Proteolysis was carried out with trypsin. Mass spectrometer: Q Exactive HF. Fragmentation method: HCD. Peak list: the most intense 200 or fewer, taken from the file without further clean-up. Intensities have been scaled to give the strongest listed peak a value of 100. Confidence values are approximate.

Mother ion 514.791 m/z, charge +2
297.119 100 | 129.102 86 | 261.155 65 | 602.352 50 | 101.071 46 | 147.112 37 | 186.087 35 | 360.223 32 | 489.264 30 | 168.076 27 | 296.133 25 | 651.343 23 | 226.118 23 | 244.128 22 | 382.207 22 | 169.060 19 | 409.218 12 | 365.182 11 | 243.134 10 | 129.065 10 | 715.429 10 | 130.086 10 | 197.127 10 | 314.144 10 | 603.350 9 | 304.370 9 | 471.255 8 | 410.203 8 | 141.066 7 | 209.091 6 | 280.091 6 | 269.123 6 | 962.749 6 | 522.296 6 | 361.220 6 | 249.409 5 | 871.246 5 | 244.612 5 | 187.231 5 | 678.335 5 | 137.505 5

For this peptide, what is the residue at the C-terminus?
Lysine, i.e. K.

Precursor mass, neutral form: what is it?
The calculation (m/z − 1.00728) × 2 returns 1027.567 Da.

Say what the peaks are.
101.071 = a1 | 129.102 = y1-H2O | 130.086 = y1-NH3 | 147.112 = y1 | 168.076 = b2-H2O | 169.060 = b2-NH3 | 186.087 = b2 | 243.134 = LE internal | 244.128 = y2-NH3 | 261.155 = y2 | 296.133 = b3-H2O | 297.119 = b3-NH3 | 314.144 = b3 | 360.223 = y3 | 409.218 = b4-H2O | 410.203 = b4-NH3 | 471.255 = y4-H2O | 489.264 = y4 | 522.296 = b5-H2O | 602.352 = y5 | 603.350 = y5 iso1 | 651.343 = b6-H2O | 715.429 = y6

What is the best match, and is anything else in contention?
QGQILEVNK, 99%

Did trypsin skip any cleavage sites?
Missed sites: 0.

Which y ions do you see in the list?
y1, y2, y3, y4, y5 and y6.

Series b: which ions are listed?
b2 and b3.